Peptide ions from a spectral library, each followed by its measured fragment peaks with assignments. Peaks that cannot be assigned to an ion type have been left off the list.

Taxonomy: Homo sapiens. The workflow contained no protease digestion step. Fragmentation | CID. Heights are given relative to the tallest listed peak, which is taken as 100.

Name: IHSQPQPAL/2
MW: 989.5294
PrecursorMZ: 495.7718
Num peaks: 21
141.102 1 internal PA-CO
169.097 6 internal PA
203.139 1 y2
226.119 3 internal QP
251.150 2 b2
300.192 62 y3
338.181 1 b3
346.180 2 b6 2+
394.706 10 b7 2+
421.219 3 b8-H2O 2+
421.715 4 b8-NH3 2+
428.251 1 y4
430.225 67 b8 2+
448.230 3 b4-H2O
466.241 19 b4
525.303 20 y5
653.362 1 y6
673.342 2 b6-H2O
691.352 100 b6
740.397 2 y7
859.441 8 b8
ID confidence: 0.99